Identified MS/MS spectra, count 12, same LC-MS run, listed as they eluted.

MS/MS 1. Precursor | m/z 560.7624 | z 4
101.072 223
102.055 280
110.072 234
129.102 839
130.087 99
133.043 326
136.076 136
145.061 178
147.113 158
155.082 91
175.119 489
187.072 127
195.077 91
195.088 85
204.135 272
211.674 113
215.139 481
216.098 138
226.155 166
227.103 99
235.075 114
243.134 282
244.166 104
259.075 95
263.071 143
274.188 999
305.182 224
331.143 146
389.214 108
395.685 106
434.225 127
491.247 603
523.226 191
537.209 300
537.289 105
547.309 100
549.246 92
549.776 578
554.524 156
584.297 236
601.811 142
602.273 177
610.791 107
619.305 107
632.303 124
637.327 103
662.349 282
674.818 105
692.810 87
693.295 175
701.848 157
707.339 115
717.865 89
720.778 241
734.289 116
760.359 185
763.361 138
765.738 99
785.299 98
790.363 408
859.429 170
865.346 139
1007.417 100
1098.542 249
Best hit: AAEHNPM(+15.99)KPEVAGEGSQGETGK
Assignment confidence: fairly high, 90%
Bonds covered: 10 of 21
Marked peaks: {"147.113": "y1", "204.135": "y2", "305.182": "y3", "434.225": "y4", "491.247": "y5", "619.305": "y6", "763.361": "y8", "523.226": "b5", "610.791": "b11^2+", "674.818": "b13^2+", "129.102": "y1-H2O", "130.087": "y1-NH3", "602.273": "b6-H2O", "101.072": "Imm-Q", "102.055": "Imm-E", "110.072": "Imm-H"}

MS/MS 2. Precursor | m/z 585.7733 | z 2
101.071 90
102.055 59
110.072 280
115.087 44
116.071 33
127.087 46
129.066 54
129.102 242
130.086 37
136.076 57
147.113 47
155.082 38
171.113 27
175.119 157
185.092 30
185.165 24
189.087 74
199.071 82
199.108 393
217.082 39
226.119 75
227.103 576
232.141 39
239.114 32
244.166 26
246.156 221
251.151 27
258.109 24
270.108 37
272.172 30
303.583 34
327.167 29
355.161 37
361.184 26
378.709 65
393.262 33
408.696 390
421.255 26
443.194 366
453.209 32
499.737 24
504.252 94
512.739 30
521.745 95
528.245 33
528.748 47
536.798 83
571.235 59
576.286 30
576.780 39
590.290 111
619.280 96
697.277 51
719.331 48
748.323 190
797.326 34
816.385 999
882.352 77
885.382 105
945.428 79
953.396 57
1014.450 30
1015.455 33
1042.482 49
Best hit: GAPEPETQDAR
Assignment confidence: high, 99%
Bonds covered: 8 of 10
Marked peaks: {"175.119": "y1", "246.156": "y2", "361.184": "y3", "590.290": "y5", "719.331": "y6", "816.385": "y7", "408.696": "y7^2+", "945.428": "y8", "1042.482": "y9", "521.745": "y9^2+", "129.066": "b2", "226.119": "b3", "355.161": "b4", "512.739": "y9-H2O^2+", "101.071": "a2", "327.167": "a4", "571.235": "int(PETQD)", "102.055": "Imm-E"}

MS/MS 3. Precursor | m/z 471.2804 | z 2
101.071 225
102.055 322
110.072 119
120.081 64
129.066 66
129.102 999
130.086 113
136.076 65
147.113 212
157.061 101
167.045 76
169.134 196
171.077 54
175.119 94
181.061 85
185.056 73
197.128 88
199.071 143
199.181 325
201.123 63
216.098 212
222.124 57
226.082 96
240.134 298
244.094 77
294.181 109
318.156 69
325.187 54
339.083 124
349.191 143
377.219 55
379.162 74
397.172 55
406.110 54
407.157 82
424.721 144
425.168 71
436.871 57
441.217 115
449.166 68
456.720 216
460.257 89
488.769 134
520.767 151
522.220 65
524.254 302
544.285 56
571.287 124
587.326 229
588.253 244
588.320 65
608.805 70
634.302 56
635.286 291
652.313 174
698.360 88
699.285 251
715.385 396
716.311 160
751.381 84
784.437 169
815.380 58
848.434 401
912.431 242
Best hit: LIQGQVQR
Assignment confidence: fairly high, 90%
Bonds covered: 3 of 7
Marked peaks: {"175.119": "y1", "587.326": "y5", "715.385": "y6", "698.360": "y6-NH3", "199.181": "a2", "101.071": "Imm-Q"}
Looks chimeric with: NEEKPVQM(+15.99)M(+15.99)FK, charge 3, m/z 471.56; its peaks: y1 147.113, b2 244.094, y2 294.181, y3 441.217, y4 588.253, y5 716.311, y6 815.380, y7 912.431

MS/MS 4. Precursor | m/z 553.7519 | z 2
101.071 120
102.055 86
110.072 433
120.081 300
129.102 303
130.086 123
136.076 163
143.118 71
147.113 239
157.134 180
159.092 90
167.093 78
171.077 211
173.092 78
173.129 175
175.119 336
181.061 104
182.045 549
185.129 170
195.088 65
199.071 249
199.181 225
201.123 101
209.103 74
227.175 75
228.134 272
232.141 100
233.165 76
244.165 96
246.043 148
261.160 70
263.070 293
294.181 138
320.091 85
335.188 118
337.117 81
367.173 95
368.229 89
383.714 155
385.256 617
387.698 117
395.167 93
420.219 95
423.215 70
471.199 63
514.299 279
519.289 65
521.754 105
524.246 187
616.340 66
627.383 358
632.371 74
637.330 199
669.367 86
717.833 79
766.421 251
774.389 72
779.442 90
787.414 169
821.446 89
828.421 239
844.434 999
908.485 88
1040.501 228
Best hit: DM(+15.99)GC(+57.02)LEPLR
Assignment confidence: high, 99%
Bonds covered: 6 of 8
Marked peaks: {"175.119": "y1", "385.256": "y3", "514.299": "y4", "627.383": "y5", "787.414": "y6", "844.434": "y7", "263.070": "b2", "320.091": "b3", "368.229": "y3-NH3", "199.071": "b2-CH4SO", "521.754": "p-CH4SO^2+", "102.055": "Imm-E"}
Looks chimeric with: AEQFLVGTSR, charge 2, m/z 554.29; its peaks: y4 420.219, y5 519.289, y6 632.371, y7 779.442

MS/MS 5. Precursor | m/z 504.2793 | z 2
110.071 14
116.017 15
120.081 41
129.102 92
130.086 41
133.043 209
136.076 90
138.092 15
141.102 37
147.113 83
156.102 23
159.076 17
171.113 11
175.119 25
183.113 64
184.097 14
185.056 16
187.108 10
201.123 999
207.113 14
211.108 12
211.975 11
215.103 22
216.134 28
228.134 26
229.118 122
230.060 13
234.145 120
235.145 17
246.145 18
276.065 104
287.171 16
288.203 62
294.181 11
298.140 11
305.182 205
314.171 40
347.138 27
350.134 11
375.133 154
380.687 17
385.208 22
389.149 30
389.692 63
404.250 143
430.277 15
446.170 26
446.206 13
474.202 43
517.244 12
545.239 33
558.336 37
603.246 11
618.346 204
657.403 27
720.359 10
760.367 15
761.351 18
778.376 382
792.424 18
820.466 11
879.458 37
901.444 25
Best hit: KSFLEDIR
Assignment confidence: fairly high, 90%
Bonds covered: 4 of 7
Marked peaks: {"175.119": "y1", "288.203": "y2", "792.424": "y6", "879.458": "y7", "216.134": "b2", "720.359": "b6", "120.081": "Imm-F"}
Looks chimeric with: DAYVQALAR, charge 2, m/z 503.77; its peaks: b3 350.134, y4 430.277, y5 558.336, y6 657.403, y7 820.466

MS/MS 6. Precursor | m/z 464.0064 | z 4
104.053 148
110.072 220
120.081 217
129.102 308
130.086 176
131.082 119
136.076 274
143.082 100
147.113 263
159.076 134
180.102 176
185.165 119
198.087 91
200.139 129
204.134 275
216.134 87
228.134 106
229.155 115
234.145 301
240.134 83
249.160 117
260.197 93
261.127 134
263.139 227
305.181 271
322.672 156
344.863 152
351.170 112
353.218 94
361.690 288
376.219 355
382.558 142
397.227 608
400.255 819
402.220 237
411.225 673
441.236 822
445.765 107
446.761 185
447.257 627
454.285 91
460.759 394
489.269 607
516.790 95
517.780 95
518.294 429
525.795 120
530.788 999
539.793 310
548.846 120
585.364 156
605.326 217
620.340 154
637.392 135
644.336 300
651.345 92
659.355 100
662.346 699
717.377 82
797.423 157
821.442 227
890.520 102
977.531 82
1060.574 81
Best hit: RFHPPSVVGTLGSAAAASK
Assignment confidence: high, 99%
Bonds covered: 15 of 18
Marked peaks: {"147.113": "y1", "234.145": "y2", "305.181": "y3", "376.219": "y4", "447.257": "y5", "518.294": "y6", "605.326": "y7", "662.346": "y8", "516.790": "y12^2+", "441.236": "b3", "180.102": "b4^3+", "361.690": "b6^2+", "821.442": "b7", "411.225": "b7^2+", "460.759": "b8^2+", "977.531": "b9", "489.269": "b9^2+", "539.793": "b10^2+", "129.102": "y1-H2O", "130.086": "y1-NH3", "216.134": "y2-H2O", "644.336": "y8-H2O", "322.672": "y8-H2O^2+", "402.220": "b7-H2O^2+", "1060.574": "b10-H2O", "530.788": "b10-H2O^2+", "659.355": "b13-H2O^2+", "131.082": "int(GT-CO)", "143.082": "int(AA)", "159.076": "int(GT)", "110.072": "Imm-H", "120.081": "Imm-F"}

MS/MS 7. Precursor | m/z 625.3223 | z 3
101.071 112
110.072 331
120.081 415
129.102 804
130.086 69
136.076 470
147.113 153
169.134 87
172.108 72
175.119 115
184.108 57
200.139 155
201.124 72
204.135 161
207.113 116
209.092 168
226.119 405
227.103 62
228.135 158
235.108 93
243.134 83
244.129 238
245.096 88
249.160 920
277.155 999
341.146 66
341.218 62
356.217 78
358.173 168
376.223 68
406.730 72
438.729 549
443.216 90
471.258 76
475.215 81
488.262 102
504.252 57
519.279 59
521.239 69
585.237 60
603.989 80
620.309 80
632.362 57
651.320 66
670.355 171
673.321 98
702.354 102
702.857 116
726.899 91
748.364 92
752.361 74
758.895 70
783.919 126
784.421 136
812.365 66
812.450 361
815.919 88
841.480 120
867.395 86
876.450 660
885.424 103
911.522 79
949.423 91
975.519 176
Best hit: DKNIIELVHQVSM(+15.99)GM(+15.99)K
Assignment confidence: fairly high, 85%
Bonds covered: 7 of 15
Marked peaks: {"147.113": "y1", "585.237": "y5", "812.365": "y7", "949.423": "y8", "475.215": "y8^2+", "702.354": "y12^2+", "758.895": "y13^2+", "815.919": "y14^2+", "244.129": "b2", "358.173": "b3", "471.258": "b4", "129.102": "y1-H2O", "130.086": "y1-NH3", "521.239": "y5-CH4SO", "620.309": "y6-CH4SO", "748.364": "y7-CH4SO", "885.424": "y8-CH4SO", "443.216": "y8-CH4SO^2+", "670.355": "y12-CH4SO^2+", "726.899": "y13-CH4SO^2+", "783.919": "y14-CH4SO^2+", "226.119": "b2-H2O", "227.103": "b2-NH3", "341.146": "b3-NH3", "603.989": "p-CH4SO^3+", "101.071": "Imm-Q", "110.072": "Imm-H", "702.857": "y12^2+ isotope", "784.421": "y14-CH4SO^2+ isotope"}

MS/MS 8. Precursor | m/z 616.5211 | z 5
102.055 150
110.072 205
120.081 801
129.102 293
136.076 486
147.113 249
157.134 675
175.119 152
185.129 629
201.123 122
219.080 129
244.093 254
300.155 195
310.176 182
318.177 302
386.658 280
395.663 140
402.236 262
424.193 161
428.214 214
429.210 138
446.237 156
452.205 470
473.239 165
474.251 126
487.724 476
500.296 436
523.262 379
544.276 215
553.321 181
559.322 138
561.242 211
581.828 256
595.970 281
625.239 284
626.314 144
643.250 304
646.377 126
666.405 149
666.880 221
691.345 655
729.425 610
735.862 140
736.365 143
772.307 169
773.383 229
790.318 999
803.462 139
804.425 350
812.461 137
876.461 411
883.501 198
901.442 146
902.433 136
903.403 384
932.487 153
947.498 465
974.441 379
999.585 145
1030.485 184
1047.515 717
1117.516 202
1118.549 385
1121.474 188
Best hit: SGAHAVPQILHM(+15.99)PDFEGLYPVHLAVHAR
Assignment confidence: fairly high, 90%
Bonds covered: 11 of 27
Marked peaks: {"175.119": "y1", "553.321": "y5", "666.405": "y6", "803.462": "y7", "402.236": "y7^2+", "999.585": "y9", "500.296": "y9^2+", "581.828": "y10^2+", "666.880": "y12^2+", "424.193": "b5", "523.262": "b6", "735.862": "b14^2+", "902.433": "b17^2+", "102.055": "Imm-E", "110.072": "Imm-H", "120.081": "Imm-F", "136.076": "Imm-Y", "736.365": "b14^2+ isotope"}
Looks chimeric with: LADQIFAYYK, charge 2, m/z 616.32; its peaks: y1 147.113, b2 185.129, b3 300.155, y2 310.176, b4 428.214, y3 473.239, y4 544.276, y5 691.345, y6 804.425, y7 932.487, y8 1047.515, y9 1118.549

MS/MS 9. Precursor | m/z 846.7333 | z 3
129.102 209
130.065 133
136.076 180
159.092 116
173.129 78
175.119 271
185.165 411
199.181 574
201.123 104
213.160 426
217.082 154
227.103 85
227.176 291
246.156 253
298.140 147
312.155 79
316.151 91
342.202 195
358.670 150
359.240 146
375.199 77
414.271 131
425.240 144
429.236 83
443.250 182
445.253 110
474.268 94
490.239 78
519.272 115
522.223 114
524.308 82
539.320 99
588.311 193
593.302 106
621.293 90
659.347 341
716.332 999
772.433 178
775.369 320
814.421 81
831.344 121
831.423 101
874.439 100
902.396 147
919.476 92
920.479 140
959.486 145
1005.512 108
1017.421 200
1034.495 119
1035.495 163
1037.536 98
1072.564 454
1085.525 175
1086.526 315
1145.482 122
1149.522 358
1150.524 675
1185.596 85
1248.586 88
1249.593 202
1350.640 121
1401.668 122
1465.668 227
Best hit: VLLSNPHM(+15.99)WWLQDADPENNSR
Assignment confidence: fairly high, 90%
Bonds covered: 7 of 20
Marked peaks: {"175.119": "y1", "490.239": "y4", "716.332": "y6", "358.670": "y6^2+", "902.396": "y8", "1017.421": "y9", "1145.482": "y10", "213.160": "b2", "185.165": "a2", "159.092": "Imm-W"}
Looks chimeric with: LLDTVDDM(+15.99)LANDIAR, charge 2, m/z 845.92; its peaks: b2 227.176, y2 246.156, b3 342.202, y3 359.240, b4 443.250, y4 474.268, y5 588.311, y6 659.347, y7 772.433, y9 1034.495, y10 1149.522, y11 1248.586

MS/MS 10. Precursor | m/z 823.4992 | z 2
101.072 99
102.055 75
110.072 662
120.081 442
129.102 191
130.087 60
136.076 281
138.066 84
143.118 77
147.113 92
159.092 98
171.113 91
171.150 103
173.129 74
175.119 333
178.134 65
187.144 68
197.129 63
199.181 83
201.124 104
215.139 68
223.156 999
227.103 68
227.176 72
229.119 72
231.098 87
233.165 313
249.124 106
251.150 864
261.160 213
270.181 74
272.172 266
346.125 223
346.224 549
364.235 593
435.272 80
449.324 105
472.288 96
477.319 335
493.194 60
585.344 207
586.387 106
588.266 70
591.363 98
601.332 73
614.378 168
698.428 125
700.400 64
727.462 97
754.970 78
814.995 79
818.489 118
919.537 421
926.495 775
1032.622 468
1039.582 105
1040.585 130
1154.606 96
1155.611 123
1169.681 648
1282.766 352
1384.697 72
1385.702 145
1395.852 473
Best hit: HILLHLTNLGVLFR
Assignment confidence: high, 99%
Bonds covered: 10 of 13
Marked peaks: {"175.119": "y1", "435.272": "y3", "591.363": "y5", "818.489": "y7", "919.537": "y8", "1032.622": "y9", "1169.681": "y10", "585.344": "y10^2+", "1282.766": "y11", "1395.852": "y12", "698.428": "y12^2+", "754.970": "y13^2+", "251.150": "b2", "364.235": "b3", "477.319": "b4", "614.378": "b5", "727.462": "b6", "346.224": "b3-H2O", "223.156": "a2", "449.324": "a4", "586.387": "a5", "143.118": "int(LG-CO)", "171.113": "int(LG)", "187.144": "int(LT-CO)", "197.129": "int(LT-H2O)", "199.181": "int(IL-CO)", "215.139": "int(LT)", "227.176": "int(IL)", "233.165": "int(LF-CO)", "261.160": "int(LF)", "270.181": "int(LGV)", "110.072": "Imm-H", "120.081": "Imm-F"}

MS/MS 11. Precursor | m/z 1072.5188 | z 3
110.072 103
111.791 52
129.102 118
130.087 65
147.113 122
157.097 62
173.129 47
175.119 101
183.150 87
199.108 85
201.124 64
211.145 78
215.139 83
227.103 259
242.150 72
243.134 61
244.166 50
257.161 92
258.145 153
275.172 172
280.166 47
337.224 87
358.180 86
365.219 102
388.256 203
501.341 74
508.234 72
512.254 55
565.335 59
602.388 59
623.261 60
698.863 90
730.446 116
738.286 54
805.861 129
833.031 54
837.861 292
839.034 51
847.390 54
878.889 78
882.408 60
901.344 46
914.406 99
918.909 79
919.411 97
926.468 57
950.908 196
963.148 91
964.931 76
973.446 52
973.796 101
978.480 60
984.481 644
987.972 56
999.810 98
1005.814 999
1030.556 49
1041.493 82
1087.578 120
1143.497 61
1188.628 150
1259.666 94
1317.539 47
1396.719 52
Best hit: LSPPGIM(+15.99)SVLDDVC(+57.02)ATM(+15.99)HATGGGADQTLLQK
Assignment confidence: fairly high, 90%
Bonds covered: 14 of 30
Marked peaks: {"147.113": "y1", "275.172": "y2", "388.256": "y3", "501.341": "y4", "602.388": "y5", "730.446": "y6", "1030.556": "y10", "1087.578": "y11", "1188.628": "y12", "1259.666": "y13", "1396.719": "y14", "698.863": "y14^2+", "987.972": "y19^2+", "1005.814": "y29^3+", "201.124": "b2", "565.335": "b6", "129.102": "y1-H2O", "130.087": "y1-NH3", "257.161": "y2-H2O", "258.145": "y2-NH3", "280.166": "b3-H2O", "173.129": "a2", "365.219": "int(PPGI)", "512.254": "int(PPGIM(+15.99))", "110.072": "Imm-H"}

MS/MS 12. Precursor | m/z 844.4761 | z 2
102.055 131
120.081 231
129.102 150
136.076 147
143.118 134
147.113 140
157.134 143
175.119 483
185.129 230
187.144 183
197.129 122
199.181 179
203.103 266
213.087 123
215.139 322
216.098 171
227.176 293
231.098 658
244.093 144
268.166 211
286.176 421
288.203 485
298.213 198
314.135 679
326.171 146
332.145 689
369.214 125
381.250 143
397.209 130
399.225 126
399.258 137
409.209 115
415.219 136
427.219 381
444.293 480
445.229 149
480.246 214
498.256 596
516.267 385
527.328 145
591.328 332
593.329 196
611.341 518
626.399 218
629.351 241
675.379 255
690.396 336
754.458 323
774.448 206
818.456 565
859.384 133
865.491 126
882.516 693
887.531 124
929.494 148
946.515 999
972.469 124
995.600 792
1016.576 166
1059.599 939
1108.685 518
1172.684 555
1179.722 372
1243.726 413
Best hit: TETLALLQQVM(+15.99)GVLR
Assignment confidence: high, 99%
Bonds covered: 12 of 14
Marked peaks: {"175.119": "y1", "288.203": "y2", "444.293": "y4", "591.328": "y5", "690.396": "y6", "818.456": "y7", "946.515": "y8", "1059.599": "y9", "1172.684": "y10", "1243.726": "y11", "231.098": "b2", "332.145": "b3", "445.229": "b4", "516.267": "b5", "629.351": "b6", "527.328": "y5-CH4SO", "626.399": "y6-CH4SO", "754.458": "y7-CH4SO", "882.516": "y8-CH4SO", "929.494": "y8-NH3", "995.600": "y9-CH4SO", "1108.685": "y10-CH4SO", "1179.722": "y11-CH4SO", "213.087": "b2-H2O", "314.135": "b3-H2O", "427.219": "b4-H2O", "498.256": "b5-H2O", "611.341": "b6-H2O", "203.103": "a2", "157.134": "int(LA-CO)", "185.129": "int(LA)", "187.144": "int(TL-CO)", "197.129": "int(TL-H2O)", "199.181": "int(LL-CO)", "215.139": "int(TL)", "227.176": "int(LL)", "268.166": "int(TLA-H2O)", "286.176": "int(TLA)", "298.213": "int(LAL)", "399.258": "int(TLAL)", "415.219": "int(ETLA)", "102.055": "Imm-E"}
Looks chimeric with: AVC(+57.02)GFHLGYLDGEVELVNSVVTR, charge 3, m/z 845.43; its peaks: y6 675.379, y7 774.448, y8 887.531, y9 1016.576

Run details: The sample was taken from Mus musculus. Methanol-fixed infected cells (2 h post-infection) stained for GBP2 and T. gondii; AutoSTOMP 2-photon photo-biotinylation of target regions; urea/SDS lysis, streptavidin bead enrichment, SDS elution, trypsin digestion; label-free LC-MS/MS on Q Exactive HF. Sample details: strain: T. gondii ME49 expressing GFP and luciferase; material: bone marrow-derived dendritic cells; treatment: Toxoplasma gondii infection; time: 2 h post-infection. The sample was digested using trypsin. Instrument = Q Exactive HF; fragmentation = HCD.